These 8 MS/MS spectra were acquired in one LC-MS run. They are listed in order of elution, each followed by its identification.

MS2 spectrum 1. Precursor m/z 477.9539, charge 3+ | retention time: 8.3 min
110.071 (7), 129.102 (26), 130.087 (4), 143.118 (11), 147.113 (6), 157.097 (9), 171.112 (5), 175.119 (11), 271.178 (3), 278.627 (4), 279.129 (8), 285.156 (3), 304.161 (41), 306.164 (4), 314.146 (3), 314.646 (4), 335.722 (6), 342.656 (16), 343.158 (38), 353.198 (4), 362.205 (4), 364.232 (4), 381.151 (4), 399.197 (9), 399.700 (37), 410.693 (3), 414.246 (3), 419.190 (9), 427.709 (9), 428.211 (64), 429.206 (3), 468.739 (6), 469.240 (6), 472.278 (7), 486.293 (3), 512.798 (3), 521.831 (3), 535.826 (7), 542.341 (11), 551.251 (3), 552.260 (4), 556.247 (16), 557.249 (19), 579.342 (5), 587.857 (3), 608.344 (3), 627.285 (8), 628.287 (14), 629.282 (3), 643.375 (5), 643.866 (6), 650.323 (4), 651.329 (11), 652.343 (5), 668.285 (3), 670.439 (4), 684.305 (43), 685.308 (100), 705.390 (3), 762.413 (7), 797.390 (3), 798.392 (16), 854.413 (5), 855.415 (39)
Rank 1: GRSLKKGPFVSQK
Estimated probability: 90%
Runners-up: none found
Matched intensity: 15% | Backbone bonds with an ion: 9 of 12 | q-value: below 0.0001 | Precursor neutral mass: 1430.840 Da
Marked peaks:
110.071 7 unknown
129.102 26 y1-H2O
130.087 4 y1-NH3
143.118 11 unknown
147.113 6 y1
157.097 9 unknown
171.112 5 unknown
175.119 11 unknown
271.178 3 unknown
278.627 4 unknown
279.129 8 unknown
285.156 3 unknown
304.161 41 unknown
306.164 4 unknown
314.146 3 unknown
314.646 4 unknown
335.722 6 b6^2
342.656 16 unknown
343.158 38 unknown
353.198 4 y6^2
362.205 4 y3
364.232 4 b7^2
381.151 4 unknown
399.197 9 unknown
399.700 37 unknown
410.693 3 unknown
414.246 3 b4
419.190 9 unknown
427.709 9 unknown
428.211 64 unknown
429.206 3 unknown
468.739 6 unknown
469.240 6 unknown
472.278 7 prec-NH3^3
486.293 3 b9^2
512.798 3 unknown
521.831 3 unknown
535.826 7 b10^2
542.341 11 b5
551.251 3 unknown
552.260 4 unknown
556.247 16 unknown
557.249 19 unknown
579.342 5 b11^2
587.857 3 unknown
608.344 3 y5
627.285 8 unknown
628.287 14 unknown
629.282 3 unknown
643.375 5 b12^2
643.866 6 unknown
650.323 4 unknown
651.329 11 unknown
652.343 5 unknown
668.285 3 unknown
670.439 4 b6
684.305 43 unknown
685.308 100 unknown
705.390 3 y6
762.413 7 y7
797.390 3 unknown
798.392 16 unknown
854.413 5 unknown
855.415 39 unknown
Another precursor seems to contribute: VGIGAHDER [z=2] - 157.097 b2, 175.119 y1, 304.161 y2, 419.190 y3, 556.247 y4, 627.285 y5, 650.323 b7, 684.305 y6, 797.390 y7, 854.413 y8

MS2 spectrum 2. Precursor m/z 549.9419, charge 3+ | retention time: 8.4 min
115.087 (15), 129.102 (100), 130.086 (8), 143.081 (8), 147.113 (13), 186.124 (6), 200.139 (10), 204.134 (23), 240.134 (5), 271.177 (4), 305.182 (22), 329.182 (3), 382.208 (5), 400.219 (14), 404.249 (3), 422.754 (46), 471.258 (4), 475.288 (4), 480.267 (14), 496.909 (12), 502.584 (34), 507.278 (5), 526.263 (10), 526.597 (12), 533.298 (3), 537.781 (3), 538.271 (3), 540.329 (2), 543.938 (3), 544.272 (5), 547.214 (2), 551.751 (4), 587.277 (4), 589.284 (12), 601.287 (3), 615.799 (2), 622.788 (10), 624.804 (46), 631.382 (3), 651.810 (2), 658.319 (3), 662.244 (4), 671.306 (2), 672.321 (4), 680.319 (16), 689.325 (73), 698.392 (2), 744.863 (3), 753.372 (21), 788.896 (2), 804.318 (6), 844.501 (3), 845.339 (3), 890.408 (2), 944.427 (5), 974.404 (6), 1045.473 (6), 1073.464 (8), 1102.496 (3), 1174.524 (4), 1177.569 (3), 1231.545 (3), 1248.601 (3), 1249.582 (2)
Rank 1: AAKEACDDGRGVAVTGK
Estimated probability: 99%
Runners-up: none found
Matched intensity: 85% | Backbone bonds with an ion: 14 of 16 | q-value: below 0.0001 | Precursor neutral mass: 1646.804 Da
Marked peaks:
115.087 15 a2
129.102 100 y1-H2O
130.086 8 y1-NH3
143.081 8 b2
147.113 13 y1
186.124 6 y2-H2O
200.139 10 int. AK
204.134 23 y2
240.134 5 unknown
271.177 4 b3
305.182 22 y3
329.182 3 int. AKE
382.208 5 b4-H2O
400.219 14 b4
404.249 3 y4
422.754 46 y9^2
471.258 4 b5
475.288 4 y5
480.267 14 y10^2
496.909 12 unknown
502.584 34 y15^3
507.278 5 unknown
526.263 10 y16^3
526.597 12 y16^3 M+1
533.298 3 unknown
537.781 3 y11^2
538.271 3 unknown
540.329 2 unknown
543.938 3 prec-H2O^3
544.272 5 prec-NH3^3
547.214 2 unknown
551.751 4 unknown
587.277 4 unknown
589.284 12 y12^2
601.287 3 unknown
615.799 2 y13-H2O^2
622.788 10 b13^2
624.804 46 y13^2
631.382 3 y7
651.810 2 unknown
658.319 3 unknown
662.244 4 unknown
671.306 2 unknown
672.321 4 b14^2
680.319 16 y14-H2O^2
689.325 73 y14^2
698.392 2 unknown
744.863 3 y15-NH3^2
753.372 21 y15^2
788.896 2 y16^2
804.318 6 b8
844.501 3 y9
845.339 3 unknown
890.408 2 unknown
944.427 5 unknown
974.404 6 unknown
1045.473 6 unknown
1073.464 8 unknown
1102.496 3 unknown
1174.524 4 unknown
1177.569 3 y12
1231.545 3 unknown
1248.601 3 y13
1249.582 2 unknown

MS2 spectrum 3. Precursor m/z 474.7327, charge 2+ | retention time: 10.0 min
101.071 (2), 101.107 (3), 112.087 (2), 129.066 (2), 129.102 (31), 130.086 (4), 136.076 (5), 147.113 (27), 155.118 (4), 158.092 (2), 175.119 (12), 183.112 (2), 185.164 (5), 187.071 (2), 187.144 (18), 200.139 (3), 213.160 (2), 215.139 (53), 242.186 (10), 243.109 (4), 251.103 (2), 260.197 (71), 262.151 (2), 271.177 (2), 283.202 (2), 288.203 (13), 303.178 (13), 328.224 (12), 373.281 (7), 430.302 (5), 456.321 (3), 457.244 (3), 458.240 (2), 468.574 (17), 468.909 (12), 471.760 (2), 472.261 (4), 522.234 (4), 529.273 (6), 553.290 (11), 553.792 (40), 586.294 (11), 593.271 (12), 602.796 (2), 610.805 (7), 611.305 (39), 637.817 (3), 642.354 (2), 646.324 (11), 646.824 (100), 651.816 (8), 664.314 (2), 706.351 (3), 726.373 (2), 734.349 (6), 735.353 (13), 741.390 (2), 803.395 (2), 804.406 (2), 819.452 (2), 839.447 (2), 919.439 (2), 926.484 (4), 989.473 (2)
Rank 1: GANLAEM[Oxidation]AR
Estimated probability: 90%
Runners-up: none found
Matched intensity: 8% | Backbone bonds with an ion: 5 of 8 | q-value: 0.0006 | Precursor neutral mass: 947.451 Da
Marked peaks:
101.071 2 a2
101.107 3 unknown
112.087 2 imm R-NH3
129.066 2 b2
129.102 31 unknown
130.086 4 unknown
136.076 5 unknown
147.113 27 unknown
155.118 4 unknown
158.092 2 y1-NH3
175.119 12 y1
183.112 2 unknown
185.164 5 unknown
187.071 2 unknown
187.144 18 unknown
200.139 3 unknown
213.160 2 unknown
215.139 53 unknown
242.186 10 unknown
243.109 4 b3
251.103 2 unknown
260.197 71 unknown
262.151 2 unknown
271.177 2 unknown
283.202 2 unknown
288.203 13 unknown
303.178 13 unknown
328.224 12 unknown
373.281 7 unknown
430.302 5 unknown
456.321 3 unknown
457.244 3 unknown
458.240 2 unknown
468.574 17 unknown
468.909 12 unknown
471.760 2 unknown
472.261 4 unknown
522.234 4 y4
529.273 6 y5-CH4SO
553.290 11 unknown
553.792 40 unknown
586.294 11 unknown
593.271 12 y5
602.796 2 unknown
610.805 7 unknown
611.305 39 unknown
637.817 3 unknown
642.354 2 y6-CH4SO
646.324 11 unknown
646.824 100 unknown
651.816 8 unknown
664.314 2 unknown
706.351 3 y6
726.373 2 unknown
734.349 6 unknown
735.353 13 unknown
741.390 2 unknown
803.395 2 unknown
804.406 2 unknown
819.452 2 unknown
839.447 2 unknown
919.439 2 unknown
926.484 4 unknown
989.473 2 unknown

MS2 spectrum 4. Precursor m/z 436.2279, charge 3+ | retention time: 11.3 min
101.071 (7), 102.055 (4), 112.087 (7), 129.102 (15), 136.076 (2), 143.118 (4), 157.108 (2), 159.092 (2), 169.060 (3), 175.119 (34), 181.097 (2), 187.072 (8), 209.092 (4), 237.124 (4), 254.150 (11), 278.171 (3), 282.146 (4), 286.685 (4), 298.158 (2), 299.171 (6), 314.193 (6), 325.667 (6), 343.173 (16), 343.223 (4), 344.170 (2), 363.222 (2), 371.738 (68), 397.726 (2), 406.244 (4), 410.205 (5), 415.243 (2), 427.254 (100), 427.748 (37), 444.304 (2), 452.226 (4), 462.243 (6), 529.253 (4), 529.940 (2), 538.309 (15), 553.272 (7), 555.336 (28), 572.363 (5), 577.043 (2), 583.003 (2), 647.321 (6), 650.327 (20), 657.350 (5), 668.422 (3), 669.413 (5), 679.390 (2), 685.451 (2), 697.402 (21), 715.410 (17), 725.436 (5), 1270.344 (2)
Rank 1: RADWKPTYNR
Estimated probability: 99%
Runners-up: none found
Matched intensity: 20% | Backbone bonds with an ion: 6 of 9 | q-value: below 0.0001 | Precursor neutral mass: 1305.662 Da
Marked peaks:
101.071 7 unknown
102.055 4 unknown
112.087 7 imm R-NH3
129.102 15 unknown
136.076 2 imm Y
143.118 4 unknown
157.108 2 y1-H2O
159.092 2 imm W
169.060 3 unknown
175.119 34 y1
181.097 2 unknown
187.072 8 unknown
209.092 4 unknown
237.124 4 unknown
254.150 11 unknown
278.171 3 unknown
282.146 4 unknown
286.685 4 unknown
298.158 2 unknown
299.171 6 unknown
314.193 6 unknown
325.667 6 y5^2
343.173 16 b3
343.223 4 unknown
344.170 2 unknown
363.222 2 unknown
371.738 68 unknown
397.726 2 unknown
406.244 4 unknown
410.205 5 unknown
415.243 2 unknown
427.254 100 unknown
427.748 37 unknown
444.304 2 unknown
452.226 4 y3
462.243 6 unknown
529.253 4 b4
529.940 2 unknown
538.309 15 unknown
553.272 7 y4
555.336 28 unknown
572.363 5 unknown
577.043 2 unknown
583.003 2 unknown
647.321 6 unknown
650.327 20 y5
657.350 5 b5
668.422 3 unknown
669.413 5 unknown
679.390 2 unknown
685.451 2 unknown
697.402 21 unknown
715.410 17 unknown
725.436 5 unknown
1270.344 2 unknown
Another precursor seems to contribute: EGIQLRR [z=2] - 187.072 b2, 444.304 y3, 572.363 y4, 685.451 y5, 697.402 b6

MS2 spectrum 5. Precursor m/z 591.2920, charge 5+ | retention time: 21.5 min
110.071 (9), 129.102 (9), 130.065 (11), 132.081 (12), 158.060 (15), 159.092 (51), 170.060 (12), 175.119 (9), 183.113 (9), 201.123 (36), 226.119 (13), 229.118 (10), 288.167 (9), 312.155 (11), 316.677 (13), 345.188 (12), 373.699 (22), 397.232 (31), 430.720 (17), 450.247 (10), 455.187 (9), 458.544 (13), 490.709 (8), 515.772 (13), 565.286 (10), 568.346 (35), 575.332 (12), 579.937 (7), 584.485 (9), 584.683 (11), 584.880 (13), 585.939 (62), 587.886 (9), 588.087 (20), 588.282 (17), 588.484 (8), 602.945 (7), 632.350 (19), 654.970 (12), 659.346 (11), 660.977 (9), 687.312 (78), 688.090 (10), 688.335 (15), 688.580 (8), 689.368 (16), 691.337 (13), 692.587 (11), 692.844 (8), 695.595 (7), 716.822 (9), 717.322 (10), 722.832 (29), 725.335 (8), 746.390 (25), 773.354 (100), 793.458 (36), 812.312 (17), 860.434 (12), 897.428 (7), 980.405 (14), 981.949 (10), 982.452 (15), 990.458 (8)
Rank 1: WGGSEKGHVNYPHWSTVGLNGGGGGTGKR
Estimated probability: 90%
Runners-up: none found
Matched intensity: 32% | Backbone bonds with an ion: 10 of 28 | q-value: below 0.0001 | Precursor neutral mass: 2951.424 Da
Marked peaks:
110.071 9 imm H
129.102 9 unknown
130.065 11 unknown
132.081 12 unknown
158.060 15 unknown
159.092 51 imm W
170.060 12 unknown
175.119 9 y1
183.113 9 unknown
201.123 36 unknown
226.119 13 unknown
229.118 10 unknown
288.167 9 y6^2
312.155 11 unknown
316.677 13 y7^2
345.188 12 y8^2
373.699 22 y9^2
397.232 31 unknown
430.720 17 y10^2
450.247 10 unknown
455.187 9 unknown
458.544 13 unknown
490.709 8 unknown
515.772 13 y12^2
565.286 10 unknown
568.346 35 unknown
575.332 12 unknown
579.937 7 unknown
584.485 9 unknown
584.683 11 unknown
584.880 13 unknown
585.939 62 unknown
587.886 9 prec-NH3^5
588.087 20 prec-NH3^5 M+1
588.282 17 prec-NH3^5 M+2
588.484 8 prec-NH3^5 M+3
602.945 7 unknown
632.350 19 y7
654.970 12 unknown
659.346 11 y15^2
660.977 9 unknown
687.312 78 unknown
688.090 10 unknown
688.335 15 unknown
688.580 8 unknown
689.368 16 y8
691.337 13 unknown
692.587 11 unknown
692.844 8 unknown
695.595 7 unknown
716.822 9 b13-NH3^2
717.322 10 b13-NH3^2 M+1
722.832 29 unknown
725.335 8 b13^2
746.390 25 y9
773.354 100 unknown
793.458 36 unknown
812.312 17 unknown
860.434 12 y10
897.428 7 unknown
980.405 14 unknown
981.949 10 b18-NH3^2
982.452 15 b18-NH3^2 M+1
990.458 8 b18^2

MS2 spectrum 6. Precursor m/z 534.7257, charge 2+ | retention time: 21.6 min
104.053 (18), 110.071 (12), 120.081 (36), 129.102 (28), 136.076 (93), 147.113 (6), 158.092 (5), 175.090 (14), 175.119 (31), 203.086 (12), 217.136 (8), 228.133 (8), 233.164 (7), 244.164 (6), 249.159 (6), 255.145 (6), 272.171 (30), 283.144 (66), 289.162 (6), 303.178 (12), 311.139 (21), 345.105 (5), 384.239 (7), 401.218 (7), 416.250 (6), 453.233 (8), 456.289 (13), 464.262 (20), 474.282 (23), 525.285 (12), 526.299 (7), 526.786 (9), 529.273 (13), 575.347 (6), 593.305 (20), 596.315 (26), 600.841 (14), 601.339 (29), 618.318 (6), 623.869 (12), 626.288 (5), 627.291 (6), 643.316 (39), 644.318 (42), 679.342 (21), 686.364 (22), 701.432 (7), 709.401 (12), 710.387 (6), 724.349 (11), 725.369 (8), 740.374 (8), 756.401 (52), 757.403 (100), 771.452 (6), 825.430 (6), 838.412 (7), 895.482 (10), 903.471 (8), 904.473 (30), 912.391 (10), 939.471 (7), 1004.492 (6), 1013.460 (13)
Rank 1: DDNMEAFAR
Estimated probability: 90%
Runners-up: none found
Matched intensity: 13% | Backbone bonds with an ion: 4 of 8 | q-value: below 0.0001 | Precursor neutral mass: 1067.437 Da
Marked peaks:
104.053 18 imm M
110.071 12 unknown
120.081 36 imm F
129.102 28 unknown
136.076 93 unknown
147.113 6 unknown
158.092 5 y1-NH3
175.090 14 unknown
175.119 31 y1
203.086 12 unknown
217.136 8 unknown
228.133 8 unknown
233.164 7 unknown
244.164 6 unknown
249.159 6 unknown
255.145 6 unknown
272.171 30 unknown
283.144 66 unknown
289.162 6 unknown
303.178 12 unknown
311.139 21 unknown
345.105 5 b3
384.239 7 unknown
401.218 7 unknown
416.250 6 unknown
453.233 8 unknown
456.289 13 unknown
464.262 20 y4
474.282 23 unknown
525.285 12 unknown
526.299 7 unknown
526.786 9 unknown
529.273 13 unknown
575.347 6 unknown
593.305 20 y5
596.315 26 unknown
600.841 14 unknown
601.339 29 unknown
618.318 6 unknown
623.869 12 unknown
626.288 5 unknown
627.291 6 unknown
643.316 39 unknown
644.318 42 unknown
679.342 21 unknown
686.364 22 unknown
701.432 7 unknown
709.401 12 unknown
710.387 6 unknown
724.349 11 y6
725.369 8 unknown
740.374 8 unknown
756.401 52 unknown
757.403 100 unknown
771.452 6 unknown
825.430 6 unknown
838.412 7 unknown
895.482 10 unknown
903.471 8 unknown
904.473 30 unknown
912.391 10 unknown
939.471 7 unknown
1004.492 6 unknown
1013.460 13 unknown
Another precursor seems to contribute: YFLNQEPR [z=2] - 272.171 y2, 311.139 b2, 529.273 y4, 643.316 y5, 756.401 y6, 903.471 y7

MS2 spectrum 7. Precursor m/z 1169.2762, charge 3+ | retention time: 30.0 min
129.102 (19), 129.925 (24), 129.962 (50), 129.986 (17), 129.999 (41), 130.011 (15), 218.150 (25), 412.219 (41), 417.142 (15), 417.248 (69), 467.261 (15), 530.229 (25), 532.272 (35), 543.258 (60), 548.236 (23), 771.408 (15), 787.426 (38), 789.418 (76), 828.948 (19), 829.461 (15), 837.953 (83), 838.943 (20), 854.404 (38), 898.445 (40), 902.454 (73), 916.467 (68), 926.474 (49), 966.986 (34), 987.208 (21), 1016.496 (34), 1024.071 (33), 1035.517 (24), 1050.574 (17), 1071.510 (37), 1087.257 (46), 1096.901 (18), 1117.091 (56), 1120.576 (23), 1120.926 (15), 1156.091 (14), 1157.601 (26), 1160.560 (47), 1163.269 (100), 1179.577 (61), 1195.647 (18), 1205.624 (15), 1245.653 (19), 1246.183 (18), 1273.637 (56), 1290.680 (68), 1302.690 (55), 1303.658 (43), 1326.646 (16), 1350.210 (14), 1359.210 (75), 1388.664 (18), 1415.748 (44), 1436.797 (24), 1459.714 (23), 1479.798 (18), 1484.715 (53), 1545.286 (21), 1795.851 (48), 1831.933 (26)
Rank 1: MDTSLKLHGLVAAVHTPFKADGSLNPSSVDAQAK
Estimated probability: 99%
Runners-up: none found
Matched intensity: 68% | Backbone bonds with an ion: 19 of 33 | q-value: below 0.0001 | Precursor neutral mass: 3504.807 Da
Marked peaks:
129.102 19 y1-H2O
129.925 24 unknown
129.962 50 unknown
129.986 17 unknown
129.999 41 unknown
130.011 15 unknown
218.150 25 y2
412.219 41 int. SLNP
417.142 15 b4-H2O
417.248 69 y4
467.261 15 unknown
530.229 25 b5-H2O
532.272 35 y5
543.258 60 unknown
548.236 23 b5
771.408 15 b7-H2O
787.426 38 b15^2
789.418 76 b7
828.948 19 b16-H2O^2
829.461 15 unknown
837.953 83 b16^2
838.943 20 unknown
854.404 38 unknown
898.445 40 unknown
902.454 73 y9
916.467 68 y18^2
926.474 49 b8
966.986 34 y19^2
987.208 21 unknown
1016.496 34 y10
1024.071 33 b19^2
1035.517 24 y20^2
1050.574 17 b20-H2O^2
1071.510 37 unknown
1087.257 46 y32^3
1096.901 18 unknown
1117.091 56 b21^2
1120.576 23 y22^2
1120.926 15 unknown
1156.091 14 y23^2
1157.601 26 unknown
1160.560 47 unknown
1163.269 100 prec-H2O^3
1179.577 61 unknown
1195.647 18 b11
1205.624 15 y24^2
1245.653 19 b24^2
1246.183 18 unknown
1273.637 56 y13
1290.680 68 y26^2
1302.690 55 b25^2
1303.658 43 unknown
1326.646 16 unknown
1350.210 14 y27-H2O^2
1359.210 75 y27^2
1388.664 18 y14
1415.748 44 y28^2
1436.797 24 b14
1459.714 23 y15
1479.798 18 y29^2
1484.715 53 unknown
1545.286 21 b30^2
1795.851 48 unknown
1831.933 26 y18

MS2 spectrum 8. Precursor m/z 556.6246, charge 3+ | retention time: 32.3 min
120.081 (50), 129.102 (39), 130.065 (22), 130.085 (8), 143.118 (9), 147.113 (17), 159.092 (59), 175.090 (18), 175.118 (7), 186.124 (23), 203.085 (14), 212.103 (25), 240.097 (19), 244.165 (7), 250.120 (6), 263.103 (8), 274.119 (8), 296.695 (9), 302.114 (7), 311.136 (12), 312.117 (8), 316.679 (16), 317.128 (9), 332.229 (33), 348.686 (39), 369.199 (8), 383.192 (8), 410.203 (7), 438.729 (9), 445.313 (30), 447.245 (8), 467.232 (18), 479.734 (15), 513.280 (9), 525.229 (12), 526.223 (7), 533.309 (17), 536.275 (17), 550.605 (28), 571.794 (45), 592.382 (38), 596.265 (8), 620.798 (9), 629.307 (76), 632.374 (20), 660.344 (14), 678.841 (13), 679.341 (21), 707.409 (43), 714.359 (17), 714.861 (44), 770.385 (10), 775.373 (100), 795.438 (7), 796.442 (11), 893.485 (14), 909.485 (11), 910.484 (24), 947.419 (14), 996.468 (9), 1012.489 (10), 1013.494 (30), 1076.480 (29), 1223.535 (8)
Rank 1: GGIREFDWDFIGKK
Estimated probability: 99%
Runners-up: none found
Matched intensity: 40% | Backbone bonds with an ion: 8 of 13 | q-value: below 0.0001 | Precursor neutral mass: 1666.852 Da
Marked peaks:
120.081 50 imm F
129.102 39 y1-H2O
130.065 22 unknown
130.085 8 y1-NH3
143.118 9 unknown
147.113 17 y1
159.092 59 imm W
175.090 18 unknown
175.118 7 unknown
186.124 23 unknown
203.085 14 unknown
212.103 25 unknown
240.097 19 unknown
244.165 7 unknown
250.120 6 unknown
263.103 8 unknown
274.119 8 unknown
296.695 9 y5^2
302.114 7 unknown
311.136 12 unknown
312.117 8 unknown
316.679 16 unknown
317.128 9 unknown
332.229 33 y3
348.686 39 unknown
369.199 8 unknown
383.192 8 unknown
410.203 7 unknown
438.729 9 y7-NH3^2
445.313 30 y4
447.245 8 y7^2
467.232 18 unknown
479.734 15 unknown
513.280 9 b5
525.229 12 unknown
526.223 7 unknown
533.309 17 unknown
536.275 17 unknown
550.605 28 unknown
571.794 45 unknown
592.382 38 y5
596.265 8 unknown
620.798 9 unknown
629.307 76 unknown
632.374 20 unknown
660.344 14 b6
678.841 13 unknown
679.341 21 unknown
707.409 43 y6
714.359 17 unknown
714.861 44 unknown
770.385 10 unknown
775.373 100 b7
795.438 7 unknown
796.442 11 unknown
893.485 14 y7
909.485 11 unknown
910.484 24 unknown
947.419 14 unknown
996.468 9 unknown
1012.489 10 unknown
1013.494 30 unknown
1076.480 29 b9
1223.535 8 unknown

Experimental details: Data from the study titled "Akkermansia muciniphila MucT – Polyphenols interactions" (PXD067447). The origin of the sample is Akkermansia muciniphila ATCC BAA-835. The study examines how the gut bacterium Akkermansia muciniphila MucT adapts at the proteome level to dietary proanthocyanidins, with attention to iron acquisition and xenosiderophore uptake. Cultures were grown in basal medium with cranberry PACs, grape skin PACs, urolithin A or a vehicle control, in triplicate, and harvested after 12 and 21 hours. The sample: strain: MucT (ATCC BAA-835); material: cells; medium: basal medium; treatment: vehicle control; time: 12 h. Digestion enzyme: trypsin. Fragmentation: HCD; instrument: Orbitrap Exploris 480.